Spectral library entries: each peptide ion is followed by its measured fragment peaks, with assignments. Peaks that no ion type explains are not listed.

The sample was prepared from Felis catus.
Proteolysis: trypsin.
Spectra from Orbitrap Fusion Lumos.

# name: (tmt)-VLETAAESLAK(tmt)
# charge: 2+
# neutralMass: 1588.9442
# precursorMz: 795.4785
          MZ    Abundance        label
     230.169          100      tag ion
     301.243           27           a1
     329.238           42           b1
     376.275           58           y1
     414.326            6           a2
     442.322           19           b2
     447.313           18           y2
     560.396           10           y3
     571.364           24           b3
     647.428           23           y4
     672.411           20           b4
     715.453           18           a5
     743.447           17           b5
     776.472           13           y5
     786.474           12      p-H2O²⁺
     814.487           12           b6
     847.508           13           y6
     918.541           14           y7
     943.526           22           b7
    1012.544            6       b8-H2O
    1019.591           25           y8
    1030.562           12           b8
    1125.631            9       b9-H2O
    1143.640            8           b9
    1148.634           18           y9
    1214.678           15          b10
    1261.716           23          y10
//
Reliability: 0.99